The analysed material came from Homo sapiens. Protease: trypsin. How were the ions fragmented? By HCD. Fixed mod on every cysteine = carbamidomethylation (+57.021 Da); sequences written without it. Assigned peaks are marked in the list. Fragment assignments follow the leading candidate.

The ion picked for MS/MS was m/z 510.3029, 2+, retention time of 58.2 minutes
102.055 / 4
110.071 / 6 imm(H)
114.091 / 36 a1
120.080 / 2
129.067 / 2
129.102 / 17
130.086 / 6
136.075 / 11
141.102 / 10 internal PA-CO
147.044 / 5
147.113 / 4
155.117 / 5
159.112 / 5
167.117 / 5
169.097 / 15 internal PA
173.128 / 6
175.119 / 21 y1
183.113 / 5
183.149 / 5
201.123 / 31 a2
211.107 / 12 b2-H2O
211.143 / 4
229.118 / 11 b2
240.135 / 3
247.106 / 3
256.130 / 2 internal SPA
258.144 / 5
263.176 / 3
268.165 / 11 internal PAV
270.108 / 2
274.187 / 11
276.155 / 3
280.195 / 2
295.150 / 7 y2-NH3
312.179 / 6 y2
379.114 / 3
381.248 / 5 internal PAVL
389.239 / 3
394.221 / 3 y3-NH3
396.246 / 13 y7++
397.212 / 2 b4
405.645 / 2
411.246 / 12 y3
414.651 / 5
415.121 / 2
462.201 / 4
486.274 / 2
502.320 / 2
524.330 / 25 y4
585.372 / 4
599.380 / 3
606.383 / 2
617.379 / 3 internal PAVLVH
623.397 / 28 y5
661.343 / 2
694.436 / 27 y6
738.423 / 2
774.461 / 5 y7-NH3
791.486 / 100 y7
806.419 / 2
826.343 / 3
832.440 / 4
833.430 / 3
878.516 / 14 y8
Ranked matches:
  (+42.01)-VSPAVLVHR (0.99)
Elemental formula: C46H78N14O12
Monoisotopic mass: 1018.5924 Da
Matched intensity: 71%
Bonds covered: 8 of 8
Taxon: Homo sapiens
Stretches of unproven order: none